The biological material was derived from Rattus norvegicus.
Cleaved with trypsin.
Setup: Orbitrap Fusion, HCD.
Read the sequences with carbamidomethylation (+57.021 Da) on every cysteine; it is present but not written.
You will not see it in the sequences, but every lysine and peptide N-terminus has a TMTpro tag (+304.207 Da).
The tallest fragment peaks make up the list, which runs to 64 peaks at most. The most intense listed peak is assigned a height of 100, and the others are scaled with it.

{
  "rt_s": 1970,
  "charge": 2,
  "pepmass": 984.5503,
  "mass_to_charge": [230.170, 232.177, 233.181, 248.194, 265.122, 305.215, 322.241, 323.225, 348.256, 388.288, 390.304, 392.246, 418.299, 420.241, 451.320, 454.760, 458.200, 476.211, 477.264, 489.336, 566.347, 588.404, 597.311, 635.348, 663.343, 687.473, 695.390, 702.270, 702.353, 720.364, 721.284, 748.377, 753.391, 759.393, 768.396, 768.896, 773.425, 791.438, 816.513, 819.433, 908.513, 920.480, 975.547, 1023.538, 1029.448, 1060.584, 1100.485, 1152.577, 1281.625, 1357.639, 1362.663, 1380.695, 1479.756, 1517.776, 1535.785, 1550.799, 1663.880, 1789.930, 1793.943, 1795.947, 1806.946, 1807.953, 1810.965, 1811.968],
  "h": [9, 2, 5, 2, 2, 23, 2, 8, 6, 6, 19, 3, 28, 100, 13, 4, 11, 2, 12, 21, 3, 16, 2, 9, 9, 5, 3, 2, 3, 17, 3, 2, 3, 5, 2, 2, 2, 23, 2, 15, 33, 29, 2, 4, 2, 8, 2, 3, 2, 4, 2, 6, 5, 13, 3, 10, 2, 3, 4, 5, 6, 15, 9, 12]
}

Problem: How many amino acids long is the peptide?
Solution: 12 amino acid residues.

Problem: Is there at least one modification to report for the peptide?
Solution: None to report.

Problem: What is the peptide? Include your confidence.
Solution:
- IAVVEEDGREDK	high

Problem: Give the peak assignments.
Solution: y_1 451.32, y_2 566.35, y_3 695.39, y_5 908.51, y_6 1023.54, y_7 1152.58, y_8 1281.63, y_9 1380.70, y_10 1479.76, y_11 1550.80, b_1 418.30, b_2 489.34, b_3 588.40, b_4 687.47, b_5 816.51, b_7 1060.58, b_11 1517.78, b_11^2+ 759.39, a_1 390.30, precursor-18^2+ 975.55, int. EDGR 458.20, tag ion 305.22

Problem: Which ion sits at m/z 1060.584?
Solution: m/z: 1060.584 | Ion: b_7 | Description: the first 7 residues (IAVVEED), charge 1+

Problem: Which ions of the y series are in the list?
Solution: y1, y2, y3, y5, y6, y7, y8, y9, y10 and y11.

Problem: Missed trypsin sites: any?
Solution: Count: 1. Location: after R9.

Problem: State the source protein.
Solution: PTPRF interacting protein alpha 2 (Ppfia2, A0A8I6AM56), residues 759 to 770.